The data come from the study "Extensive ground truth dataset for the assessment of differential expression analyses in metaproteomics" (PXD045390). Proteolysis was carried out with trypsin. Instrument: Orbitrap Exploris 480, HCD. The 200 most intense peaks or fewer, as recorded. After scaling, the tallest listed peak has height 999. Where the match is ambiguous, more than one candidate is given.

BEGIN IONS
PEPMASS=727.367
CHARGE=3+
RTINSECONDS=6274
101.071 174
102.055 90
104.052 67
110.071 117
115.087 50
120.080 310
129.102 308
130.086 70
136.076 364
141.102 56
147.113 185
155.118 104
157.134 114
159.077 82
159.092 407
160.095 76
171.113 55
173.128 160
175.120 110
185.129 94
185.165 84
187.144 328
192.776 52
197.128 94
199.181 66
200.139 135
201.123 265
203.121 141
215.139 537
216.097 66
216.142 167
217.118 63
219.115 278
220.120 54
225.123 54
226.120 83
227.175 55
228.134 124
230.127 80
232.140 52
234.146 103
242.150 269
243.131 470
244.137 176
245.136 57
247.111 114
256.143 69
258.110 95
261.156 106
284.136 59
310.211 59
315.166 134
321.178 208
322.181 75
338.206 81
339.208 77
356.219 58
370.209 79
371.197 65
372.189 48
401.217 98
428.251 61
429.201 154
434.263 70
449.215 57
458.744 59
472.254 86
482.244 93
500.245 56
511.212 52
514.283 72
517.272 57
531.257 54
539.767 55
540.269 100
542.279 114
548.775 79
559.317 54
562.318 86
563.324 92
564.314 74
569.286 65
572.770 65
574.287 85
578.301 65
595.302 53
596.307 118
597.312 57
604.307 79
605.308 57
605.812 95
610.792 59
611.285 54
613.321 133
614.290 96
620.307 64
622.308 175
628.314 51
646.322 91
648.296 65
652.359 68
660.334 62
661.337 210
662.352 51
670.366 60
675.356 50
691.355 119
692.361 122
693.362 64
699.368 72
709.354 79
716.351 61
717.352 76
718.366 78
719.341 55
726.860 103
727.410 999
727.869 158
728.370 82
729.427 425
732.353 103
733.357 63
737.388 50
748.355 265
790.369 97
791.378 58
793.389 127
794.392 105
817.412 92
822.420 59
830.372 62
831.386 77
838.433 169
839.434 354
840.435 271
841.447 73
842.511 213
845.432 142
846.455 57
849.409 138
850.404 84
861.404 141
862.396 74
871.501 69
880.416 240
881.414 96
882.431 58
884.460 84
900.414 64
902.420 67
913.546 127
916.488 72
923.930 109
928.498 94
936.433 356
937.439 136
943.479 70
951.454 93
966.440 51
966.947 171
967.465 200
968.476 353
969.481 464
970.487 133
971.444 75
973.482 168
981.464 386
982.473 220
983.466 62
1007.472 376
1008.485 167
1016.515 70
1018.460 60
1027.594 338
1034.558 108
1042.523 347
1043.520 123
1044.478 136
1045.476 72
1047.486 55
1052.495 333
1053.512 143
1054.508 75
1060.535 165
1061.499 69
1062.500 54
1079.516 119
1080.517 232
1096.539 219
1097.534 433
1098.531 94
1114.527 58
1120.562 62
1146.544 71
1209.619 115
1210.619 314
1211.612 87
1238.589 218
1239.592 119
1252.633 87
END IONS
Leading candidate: VPDAVSYLAGSIASTSSNAQNK
Certainty: 99%
PTMs: none
Calculated monoisotopic mass: 2179.0757 Da
Bond coverage: 15 of 21
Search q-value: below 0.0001
Measured neutral mass: 2179.079 Da
Order taken from the database: V1-P2, D3-S6, N18-Q20
Annotated peaks:
101.07,Imm-Q
129.10,y1-H2O
130.09,y1-NH3
136.08,Imm-Y
147.11,y1
197.13,b2
261.16,y2
372.19,y3-NH3
569.29,b6
574.29,y5
595.30,y12-H2O(2+)
604.31,y12(2+)
661.34,y6
716.35,y15-NH3(2+)
732.35,b7
733.36,b7 isotope
748.36,y7
831.39,y8-H2O
845.43,b8
849.41,y8
916.49,b9
936.43,y9
937.44,y9 isotope
973.48,b10
1007.47,y10
1042.52,b11-H2O
1043.52,b11-H2O isotope
1060.54,b11
1120.56,y11
Probably co-isolated: ELLQEFEQLSSK [z=2] - y2 234.15, b2 243.13, y3 321.18, b3 356.22, y4 434.26, y5 562.32, b5 613.32, y7 838.43, y8 967.47